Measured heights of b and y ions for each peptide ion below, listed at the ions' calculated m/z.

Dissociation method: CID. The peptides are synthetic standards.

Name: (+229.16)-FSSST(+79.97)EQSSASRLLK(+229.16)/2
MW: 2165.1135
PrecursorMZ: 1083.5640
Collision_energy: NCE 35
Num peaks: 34
376.2757 29 y(1)
377.2386 16 b(1)
464.2707 9 b(2)
489.3598 20 y(2)
502.3267 4 y(7) 2+
545.8427 3 y(8) 2+
551.3027 12 b(3)
602.4438 17 y(3)
609.8720 8 y(9) 2+
638.3347 11 b(4)
674.3933 10 y(10) 2+
758.5450 22 y(4)
764.9003 2 y(11) 2+
808.4163 7 y(12) 2+
819.3487 8 b(5)
839.3878 9 b(13) 2+
845.5770 22 y(5)
895.9298 73 b(14) 2+
916.6141 22 y(6)
948.3913 26 b(6)
1003.6461 99 y(7)
1090.6782 24 y(8)
1163.4819 6 b(8)
1218.7367 65 y(9)
1321.5510 1 b(10)
1347.7793 100 y(10)
1408.5831 1 b(11)
1528.7933 2 y(11)
1564.6842 7 b(12)
1615.8254 4 y(12)
1677.7683 6 b(13)
1702.8574 3 y(13)
1789.8894 8 y(14)
1790.8523 18 b(14)

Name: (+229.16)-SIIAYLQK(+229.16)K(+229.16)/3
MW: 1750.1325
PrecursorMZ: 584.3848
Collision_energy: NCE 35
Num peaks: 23
188.6415 5 y(1) 2+
317.2022 31 b(1)
367.2704 17 y(2) 2+
376.2757 57 y(1)
430.2863 40 b(2)
431.2997 35 y(3) 2+
487.8418 46 y(4) 2+
543.3704 47 b(3)
569.3734 85 y(5) 2+
604.8920 85 y(6) 2+
614.4075 53 b(4)
661.4340 100 y(7) 2+
688.4393 55 b(8) 2+
717.9761 71 y(8) 2+
733.5336 24 y(2)
777.4708 43 b(5)
861.5922 19 y(3)
890.5549 17 b(6)
974.6763 12 y(4)
1018.6135 8 b(7)
1137.7396 7 y(5)
1208.7767 6 y(6)
1434.9448 1 y(8)

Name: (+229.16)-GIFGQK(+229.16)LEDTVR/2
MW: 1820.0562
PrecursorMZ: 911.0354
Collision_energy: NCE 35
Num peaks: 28
287.1917 6 b(1)
375.2350 50 y(3)
400.2757 13 b(2)
490.2620 19 y(4)
545.3447 3 b(6) 2+
547.3442 7 b(3)
601.8867 5 b(7) 2+
604.3656 4 b(4)
609.3562 5 y(8) 2+
619.3046 5 y(5)
637.8669 6 y(9) 2+
666.4080 10 b(8) 2+
711.4011 10 y(10) 2+
723.9215 30 b(9) 2+
732.4242 15 b(5)
767.9432 11 y(11) 2+
774.4453 12 b(10) 2+
823.9796 22 b(11) 2+
1089.6465 17 y(7)
1202.7661 8 b(7)
1217.7051 7 y(8)
1274.7266 19 y(9)
1331.8087 29 b(8)
1421.7950 22 y(10)
1446.8357 100 b(9)
1534.8790 4 y(11)
1547.8834 5 b(10)
1646.9518 23 b(11)

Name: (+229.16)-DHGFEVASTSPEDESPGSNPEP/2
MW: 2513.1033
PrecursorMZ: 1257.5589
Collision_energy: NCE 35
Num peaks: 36
456.2089 1 y(4)
482.2561 3 b(2)
539.2775 2 b(3)
600.2624 2 y(6)
679.3329 2 b(11) 2+
686.3459 4 b(4)
697.3151 28 y(7)
784.3472 8 y(8)
815.3885 11 b(5)
865.8890 4 b(14) 2+
909.4050 6 b(15) 2+
913.3898 12 y(9)
914.4570 23 b(6)
957.9314 9 b(16) 2+
985.4941 25 b(7)
986.4421 12 b(17) 2+
1028.4167 2 y(10)
1029.9581 6 b(18) 2+
1072.5261 11 b(8)
1086.9796 62 b(19) 2+
1135.5060 7 b(20) 2+
1157.4594 2 y(11)
1173.5737 9 b(9)
1200.0272 100 b(21) 2+
1260.6058 5 b(10)
1341.5441 6 y(13)
1442.5918 1 y(14)
1486.7012 10 b(12)
1529.6238 4 y(15)
1600.6609 3 y(16)
1601.7281 30 b(13)
1699.7294 1 y(17)
1730.7706 16 b(14)
1817.8027 24 b(15)
1914.8555 1 b(16)
1971.8770 1 b(17)

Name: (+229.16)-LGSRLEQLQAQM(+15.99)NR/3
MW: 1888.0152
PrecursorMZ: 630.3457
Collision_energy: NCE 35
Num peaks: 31
289.1619 4 y(2)
318.1501 1 y(5) 2+
322.2081 17 b(4) 2+
343.2543 7 b(1)
378.7501 11 b(5) 2+
400.2757 5 b(2)
436.1973 5 y(3)
438.7214 2 y(7) 2+
443.2714 100 b(6) 2+
487.3078 5 b(3)
502.7507 2 y(8) 2+
507.3007 27 b(7) 2+
564.2559 51 y(4)
567.2720 1 y(9) 2+
635.2930 8 y(5)
643.4089 5 b(4)
663.3906 37 b(10) 2+
701.8646 2 y(11) 2+
727.4199 42 b(11) 2+
745.3806 4 y(12) 2+
756.4929 4 b(5)
763.3516 23 y(6)
773.8914 25 y(13) 2+
800.9376 29 b(12) 2+
857.9590 26 b(13) 2+
876.4356 11 y(7)
885.5355 2 b(6)
1004.4942 24 y(8)
1013.5941 2 b(7)
1133.5367 2 y(9)
1325.7739 1 b(10)

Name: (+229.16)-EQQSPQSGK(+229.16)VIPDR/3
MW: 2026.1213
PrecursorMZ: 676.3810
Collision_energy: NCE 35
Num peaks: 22
359.2128 5 b(1)
387.1987 9 y(3)
487.2714 5 b(2)
500.2827 4 y(4)
550.8349 4 y(8) 2+
599.3511 3 y(5)
615.3300 10 b(3)
663.3906 9 y(10) 2+
702.3620 11 b(4)
706.9066 7 y(11) 2+
714.8960 18 b(9) 2+
764.4302 33 b(10) 2+
770.9359 3 y(12) 2+
799.4147 2 b(5)
820.9722 52 b(11) 2+
834.9651 10 y(13) 2+
869.4986 1 b(12) 2+
927.4733 100 b(6)
1013.6305 1 y(7)
1014.5054 2 b(7)
1100.6625 1 y(8)
1325.7739 2 y(10)

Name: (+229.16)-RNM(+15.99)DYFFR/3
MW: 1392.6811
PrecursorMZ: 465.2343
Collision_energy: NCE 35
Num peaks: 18
175.1190 16 y(1)
193.6393 5 b(1) 2+
250.6608 11 b(2) 2+
316.6632 4 y(4) 2+
322.1874 32 y(2)
324.1785 6 b(3) 2+
374.1767 4 y(5) 2+
381.6919 84 b(4) 2+
386.2713 3 b(1)
447.6944 3 y(6) 2+
469.2558 29 y(3)
500.3142 1 b(2)
504.7158 16 y(7) 2+
536.7578 29 b(6) 2+
610.2920 44 b(7) 2+
632.3191 100 y(4)
747.3461 10 y(5)
1008.4244 3 y(7)

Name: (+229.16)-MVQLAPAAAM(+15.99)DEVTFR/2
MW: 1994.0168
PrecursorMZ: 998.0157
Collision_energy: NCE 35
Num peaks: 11
361.2107 15 b(1)
460.2791 23 b(2)
522.3035 8 y(4)
588.3377 46 b(3)
651.3461 46 y(5)
701.4218 62 b(4)
772.4589 100 b(5)
940.5488 8 b(7)
1223.5725 54 y(11)
1294.6096 23 y(12)
1344.6853 15 b(11)

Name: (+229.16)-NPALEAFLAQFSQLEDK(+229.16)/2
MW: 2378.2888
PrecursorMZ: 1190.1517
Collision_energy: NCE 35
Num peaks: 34
344.2131 16 b(1)
376.2757 43 y(1)
441.2659 5 b(2)
491.3027 16 y(2)
512.3030 32 b(3)
620.3453 22 y(3)
625.3871 38 b(4)
704.3877 5 y(10) 2+
733.4293 27 y(4)
754.4297 76 b(5)
813.4404 8 y(12) 2+
825.4668 84 b(6)
861.4879 14 y(5)
877.9617 5 y(13) 2+
934.5038 22 y(14) 2+
948.5200 62 y(6)
972.5352 100 b(7)
1018.5487 11 y(16) 2+
1085.6193 100 b(8)
1095.5884 78 y(7)
1156.6564 70 b(9)
1223.6470 46 y(8)
1284.7150 38 b(10)
1294.6841 95 y(9)
1407.7681 62 y(10)
1431.7833 24 b(11)
1518.8154 8 b(12)
1554.8365 43 y(11)
1625.8737 43 y(12)
1646.8740 5 b(13)
1754.9163 19 y(13)
1759.9580 11 b(14)
1868.0002 11 y(14)
1889.0006 5 b(15)

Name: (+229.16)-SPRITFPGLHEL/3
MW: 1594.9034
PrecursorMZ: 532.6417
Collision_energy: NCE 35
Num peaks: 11
285.6817 2 b(3) 2+
398.2034 10 y(3)
466.2818 6 b(6) 2+
511.2875 4 y(4)
514.8082 6 b(7) 2+
543.3189 15 b(8) 2+
599.8609 100 b(9) 2+
665.3617 4 y(6)
668.3904 73 b(10) 2+
732.9117 4 b(11) 2+
1198.7146 2 b(9)